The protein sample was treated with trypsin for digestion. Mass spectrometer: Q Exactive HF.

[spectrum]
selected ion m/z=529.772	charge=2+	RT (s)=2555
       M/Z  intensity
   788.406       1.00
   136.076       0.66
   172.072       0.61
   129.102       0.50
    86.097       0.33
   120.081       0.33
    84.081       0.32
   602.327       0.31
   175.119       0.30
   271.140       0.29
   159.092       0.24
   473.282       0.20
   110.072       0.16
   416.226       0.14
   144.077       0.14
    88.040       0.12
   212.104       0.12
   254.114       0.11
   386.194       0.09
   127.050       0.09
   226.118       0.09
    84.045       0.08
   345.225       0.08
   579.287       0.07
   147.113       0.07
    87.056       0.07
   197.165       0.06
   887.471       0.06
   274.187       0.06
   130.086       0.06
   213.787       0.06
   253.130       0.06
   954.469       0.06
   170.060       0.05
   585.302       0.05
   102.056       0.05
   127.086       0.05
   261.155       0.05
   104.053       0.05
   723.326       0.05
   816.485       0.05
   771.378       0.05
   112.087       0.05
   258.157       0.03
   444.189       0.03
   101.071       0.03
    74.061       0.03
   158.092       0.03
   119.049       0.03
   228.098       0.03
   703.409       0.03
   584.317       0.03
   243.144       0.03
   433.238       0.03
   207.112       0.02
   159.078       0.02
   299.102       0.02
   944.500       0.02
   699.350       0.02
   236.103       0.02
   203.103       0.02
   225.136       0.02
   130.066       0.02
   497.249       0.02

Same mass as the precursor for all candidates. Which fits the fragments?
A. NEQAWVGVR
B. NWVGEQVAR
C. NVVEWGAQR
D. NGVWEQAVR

Option: D; peptide: NGVWEQAVR. Matched b and y ions: 3 for A, 5 for B, 2 for C and 10 for D.

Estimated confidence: 0.99
What each peak is:
y1	175.12
y2	274.19
y3	345.23
y4	473.28
y5	602.33
y6	788.41
y7	887.47
y8	944.50
b2	172.07
b3	271.14
y1-NH3	158.09
y5-H2O	584.32
y5-NH3	585.30
y6-NH3	771.38
y6-NH3²⁺	386.19
b3-H2O	253.13
b3-NH3	254.11
a1	87.06
a2	144.08
a3	243.14
internal-WEQ	444.19
immonium E-H2O	84.05
immonium Q	101.07
immonium E	102.06
immonium R-NH3	112.09
immonium W	159.09